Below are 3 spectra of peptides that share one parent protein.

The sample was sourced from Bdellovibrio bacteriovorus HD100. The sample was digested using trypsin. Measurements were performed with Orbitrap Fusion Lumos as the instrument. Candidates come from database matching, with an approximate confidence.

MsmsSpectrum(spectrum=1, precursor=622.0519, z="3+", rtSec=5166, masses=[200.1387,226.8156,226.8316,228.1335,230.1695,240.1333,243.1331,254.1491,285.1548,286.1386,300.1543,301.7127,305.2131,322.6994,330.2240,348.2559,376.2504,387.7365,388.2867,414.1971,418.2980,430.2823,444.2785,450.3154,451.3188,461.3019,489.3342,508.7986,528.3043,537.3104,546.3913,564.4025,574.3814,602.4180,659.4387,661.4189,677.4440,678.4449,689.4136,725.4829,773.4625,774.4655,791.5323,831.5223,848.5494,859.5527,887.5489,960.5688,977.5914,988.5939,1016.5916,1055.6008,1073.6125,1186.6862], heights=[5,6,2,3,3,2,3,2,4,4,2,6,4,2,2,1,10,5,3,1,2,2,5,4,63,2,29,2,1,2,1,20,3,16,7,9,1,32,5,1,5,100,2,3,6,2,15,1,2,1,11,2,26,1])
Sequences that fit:
1. [TMTpro]-ALLGDIEGINIK[TMTpro]: 99%
Marked peaks:
451.3188,y_1
564.4025,y_2
678.4449,y_3
791.5323,y_4
848.5494,y_5
977.5914,y_6
376.2504,b_1
489.3342,b_2
602.4180,b_3
659.4387,b_4
774.4655,b_5
887.5489,b_6
1016.5916,b_7
1073.6125,b_8
1186.6862,b_9
546.3913,y_2-H2O
661.4189,y_3-NH3
831.5223,y_5-NH3
960.5688,y_6-NH3
1055.6008,b_8-H2O
348.2559,a_1
859.5527,a_6
988.5939,a_7
200.1387,int(IN-CO)
228.1335,int(IN)
243.1331,int(IE)
285.1548,int(GIN)
286.1386,int(LGD)
300.1543,int(IEG)
414.1971,int(EGIN)
305.2131,whole tag

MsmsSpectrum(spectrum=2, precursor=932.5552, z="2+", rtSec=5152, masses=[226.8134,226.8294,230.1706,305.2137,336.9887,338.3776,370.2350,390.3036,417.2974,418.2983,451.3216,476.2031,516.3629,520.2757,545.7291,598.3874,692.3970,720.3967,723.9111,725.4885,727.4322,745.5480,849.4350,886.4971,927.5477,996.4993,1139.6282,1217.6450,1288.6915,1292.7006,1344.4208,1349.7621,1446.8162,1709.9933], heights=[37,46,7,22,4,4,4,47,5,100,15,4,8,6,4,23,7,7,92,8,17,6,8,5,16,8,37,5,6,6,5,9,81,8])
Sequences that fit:
1. [TMTpro]-LPPLPDSIEFK[TMTpro]: 99%
Marked peaks:
451.3216,y_1
598.3874,y_2
727.4322,y_3
927.5477,y_5
1139.6282,y_7
1349.7621,y_9
1446.8162,y_10
723.9111,y_10++
418.2983,b_1
725.4885,b_4
390.3036,a_1
520.2757,int(PPLPD)
305.2137,whole tag

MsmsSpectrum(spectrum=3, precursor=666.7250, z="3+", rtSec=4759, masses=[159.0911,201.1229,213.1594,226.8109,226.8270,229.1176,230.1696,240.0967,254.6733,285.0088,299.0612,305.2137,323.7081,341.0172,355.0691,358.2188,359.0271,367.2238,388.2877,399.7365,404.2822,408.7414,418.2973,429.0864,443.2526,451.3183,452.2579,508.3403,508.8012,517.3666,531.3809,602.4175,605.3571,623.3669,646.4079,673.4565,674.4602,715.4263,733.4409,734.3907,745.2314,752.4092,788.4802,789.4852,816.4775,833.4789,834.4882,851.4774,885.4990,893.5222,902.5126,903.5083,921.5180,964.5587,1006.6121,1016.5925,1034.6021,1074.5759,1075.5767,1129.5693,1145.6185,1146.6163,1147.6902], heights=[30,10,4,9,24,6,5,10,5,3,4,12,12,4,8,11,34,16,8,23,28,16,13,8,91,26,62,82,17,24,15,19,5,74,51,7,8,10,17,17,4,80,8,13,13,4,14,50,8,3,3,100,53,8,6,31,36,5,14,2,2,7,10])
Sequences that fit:
1. [TMTpro]-VLESTSLIVEDGK[TMTpro]: 99%
Marked peaks:
451.3183,y_1
508.3403,y_2
254.6733,y_2++
623.3669,y_3
752.4092,y_4
851.4774,y_5
964.5587,y_6
404.2822,b_1
517.3666,b_2
646.4079,b_3
733.4409,b_4
834.4882,b_5
921.5180,b_6
1034.6021,b_7
1147.6902,b_8
605.3571,y_3-H2O
715.4263,b_4-H2O
816.4775,b_5-H2O
903.5083,b_6-H2O
1016.5925,b_7-H2O
893.5222,a_6
1006.6121,a_7
201.1229,int(SL)
213.1594,int(IV)
229.1176,int(VE)
305.2137,whole tag

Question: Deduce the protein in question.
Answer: Putative pilus assembly transmembrane protein (PilQ, Q6MRH2).

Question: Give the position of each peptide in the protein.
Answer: LPPLPDSIEFK (60-70), ALLGDIEGINIK (132-143), VLESTSLIVEDGK (345-357).

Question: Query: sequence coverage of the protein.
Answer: 36 of 509 residues; coverage 7%.